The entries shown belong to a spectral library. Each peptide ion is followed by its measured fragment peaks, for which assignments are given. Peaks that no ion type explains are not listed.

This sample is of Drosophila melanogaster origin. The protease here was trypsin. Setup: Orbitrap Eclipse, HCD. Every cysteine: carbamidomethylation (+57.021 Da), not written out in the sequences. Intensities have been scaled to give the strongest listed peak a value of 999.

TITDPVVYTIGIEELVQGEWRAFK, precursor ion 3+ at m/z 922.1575
185.165	41	internal-LV-CO
187.144	999	a2
197.128	150	b2-H2O
213.160	49	internal-LV
215.139	391	b2
217.082	32	internal-TD
228.134	29	internal-VQ
296.198	125	internal-PVV
312.156	36	internal-DPV
314.134	39	internal-TDP
316.187	47	b3
411.223	51	internal-DPVV
413.204	101	b4-H2O
431.214	47	b4
459.260	54	internal-PVVY
560.309	38	internal-PVVYT
707.398	45	y5
831.438	51	y14^2
887.982	36	y15^2
893.462	112	y7
938.505	80	y16^2
1020.033	143	y17^2
1069.568	151	y18^2
1070.071	222	y18^2+i
1120.593	80	y9
1158.626	29	y20-H2O^2
1167.629	156	y20^2
1168.131	367	y20^2+i
1225.157	47	y21^2
1233.679	63	y10
1275.671	106	y22^2
1362.723	69	y11
1491.761	150	y12
1604.857	40	y13
1661.870	206	y14
1662.872	264	y14+i
1774.950	64	y15
1875.996	53	y16
1877.015	79	y16+i
Est. probability: 0.99

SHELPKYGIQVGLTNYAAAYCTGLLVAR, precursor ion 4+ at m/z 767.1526
175.119	97	y1
207.113	79	internal-YA-CO
216.098	50	internal-TN
225.098	220	b2
235.108	46	internal-YA
246.156	164	y2
324.101	51	internal-YC
345.224	146	y3
354.141	257	b3
445.249	55	y8^2
458.308	198	y4
467.224	365	b4
526.781	41	y9^2
571.392	102	y5
577.304	57	b10^2
600.981	177	b16^3
624.659	64	b17^3
624.993	86	b17^3+i
626.838	95	b11^2
628.413	505	y6
655.348	196	b12^2
711.890	236	b13^2
729.461	664	y7
753.408	188	b14-H2O^2
762.413	159	b14^2
810.429	290	b15-H2O^2
819.435	662	b15^2
889.491	999	y8
900.966	337	b16^2
927.975	44	b17-NH3^2
936.484	150	b17^2
963.497	39	b18-NH3^2
972.003	131	b18^2
1007.521	131	b19^2
1025.537	57	b9
1052.554	768	y9
1123.590	385	y10
1153.603	86	b10
1194.628	420	y11
1252.666	92	b11
1265.665	96	y12
1309.686	37	b12
1405.740	39	b13-NH3
1422.771	51	b13
Est. probability: 0.99